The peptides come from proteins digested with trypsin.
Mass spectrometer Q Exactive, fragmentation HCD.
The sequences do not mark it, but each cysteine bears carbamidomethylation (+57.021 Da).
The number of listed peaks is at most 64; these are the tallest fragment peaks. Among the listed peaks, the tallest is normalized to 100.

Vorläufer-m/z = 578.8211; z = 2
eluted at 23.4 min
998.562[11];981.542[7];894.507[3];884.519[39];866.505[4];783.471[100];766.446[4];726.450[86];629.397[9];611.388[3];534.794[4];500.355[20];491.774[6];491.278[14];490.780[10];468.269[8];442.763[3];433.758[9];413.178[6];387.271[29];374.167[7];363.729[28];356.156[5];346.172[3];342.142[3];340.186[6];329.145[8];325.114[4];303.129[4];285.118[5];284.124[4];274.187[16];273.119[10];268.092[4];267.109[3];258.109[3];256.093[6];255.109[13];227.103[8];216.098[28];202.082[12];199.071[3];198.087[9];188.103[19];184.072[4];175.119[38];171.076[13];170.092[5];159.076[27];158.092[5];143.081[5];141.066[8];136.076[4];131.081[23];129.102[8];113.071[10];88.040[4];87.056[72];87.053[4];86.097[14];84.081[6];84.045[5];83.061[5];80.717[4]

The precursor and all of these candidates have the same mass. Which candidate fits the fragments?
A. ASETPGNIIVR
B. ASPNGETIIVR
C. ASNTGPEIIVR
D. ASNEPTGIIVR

C.

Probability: 99%
Peak identities: 84.045 Imm-E-H2O | 86.097 Imm-L/I | 87.056 Imm-N | 131.081 a2 | 141.066 b2-H2O | 158.092 y1-NH3 | 159.076 b2 | 175.119 y1 | 184.072 internal SN-H2O | 188.103 internal NT-CO | 198.087 internal NT-H2O | 202.082 internal SN | 216.098 internal NT | 227.103 internal PE | 255.109 b3-H2O | 256.093 b3-NH3 | 273.119 b3 | 274.187 y2 | 284.124 internal GPE | 285.118 internal SNT-H2O | 303.129 internal SNT | 340.186 internal PEI | 346.172 a4 | 356.156 b4-H2O | 363.729 y6++ | 374.167 b4 | 387.271 y3 | 413.178 b5-H2O | 433.758 y8-H2O++ | 442.763 y8++ | 490.780 y9-H2O++ | 500.355 y4 | 611.388 y5-H2O | 629.397 y5 | 726.450 y6 | 766.446 y7-NH3 | 783.471 y7 | 866.505 y8-H2O | 884.519 y8 | 981.542 y9-NH3 | 998.562 y9